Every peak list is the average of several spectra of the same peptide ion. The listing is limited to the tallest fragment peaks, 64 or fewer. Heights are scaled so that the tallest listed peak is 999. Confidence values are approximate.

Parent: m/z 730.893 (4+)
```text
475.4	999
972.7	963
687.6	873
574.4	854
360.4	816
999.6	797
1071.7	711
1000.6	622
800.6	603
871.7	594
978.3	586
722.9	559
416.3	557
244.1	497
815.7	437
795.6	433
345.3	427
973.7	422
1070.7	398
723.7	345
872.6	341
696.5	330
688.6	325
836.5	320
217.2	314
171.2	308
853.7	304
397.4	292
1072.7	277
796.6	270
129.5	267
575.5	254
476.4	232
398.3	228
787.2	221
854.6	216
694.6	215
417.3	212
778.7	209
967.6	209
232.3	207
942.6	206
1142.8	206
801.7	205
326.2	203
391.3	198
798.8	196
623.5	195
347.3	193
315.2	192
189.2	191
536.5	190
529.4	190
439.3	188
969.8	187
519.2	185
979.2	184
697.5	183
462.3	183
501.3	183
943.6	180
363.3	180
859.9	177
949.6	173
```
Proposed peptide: TDQAILSHTPDLGQGGSTAVTAILVNGRK
Probability: 0.90
PTMs: none; Chemical formula: C124H210N38O43; Calculated mass: 2919.5414 Da; Cleavages seen: 9 of 28; Stretches of unproven order: T1-D2, L6-T9, P10-D11, L12-Q14, G15-A19, V20-N26, G27-K29
Ion assignments:
```text
475.4	999 "unknown"
972.7	963 "unknown"
687.6	873 "unknown"
574.4	854 "unknown"
360.4	816 "y3"
999.6	797 "unknown"
1071.7	711 "unknown"
1000.6	622 "unknown"
800.6	603 "unknown"
871.7	594 "y18++"
978.3	586 "unknown"
722.9	559 "y15++"
416.3	557 "b4"
244.1	497 "unknown"
815.7	437 "unknown"
795.6	433 "unknown"
345.3	427 "b3"
973.7	422 "unknown"
1070.7	398 "y10"
723.7	345 "unknown"
872.6	341 "unknown"
696.5	330 "unknown"
688.6	325 "unknown"
836.5	320 "unknown"
217.2	314 "b2"
171.2	308 "unknown"
853.7	304 "unknown"
397.4	292 "unknown"
1072.7	277 "unknown"
796.6	270 "unknown"
129.5	267 "unknown"
575.5	254 "unknown"
476.4	232 "unknown"
398.3	228 "unknown"
787.2	221 "unknown"
854.6	216 "unknown"
694.6	215 "unknown"
417.3	212 "b4 isotope"
778.7	209 "unknown"
967.6	209 "b9"
232.3	207 "unknown"
942.6	206 "unknown"
1142.8	206 "unknown"
801.7	205 "unknown"
326.2	203 "unknown"
391.3	198 "unknown"
798.8	196 "unknown"
623.5	195 "unknown"
347.3	193 "unknown"
315.2	192 "unknown"
189.2	191 "a2"
536.5	190 "unknown"
529.4	190 "b5"
439.3	188 "unknown"
969.8	187 "unknown"
519.2	185 "unknown"
979.2	184 "unknown"
697.5	183 "unknown"
462.3	183 "unknown"
501.3	183 "a5"
943.6	180 "unknown"
363.3	180 "unknown"
859.9	177 "y26+++"
949.6	173 "b9-H2O"
```

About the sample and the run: Sample species: Zea mays. Fragmentation was done with HCD. Fragments were measured at unit resolution, so match them within 0.5 m/z.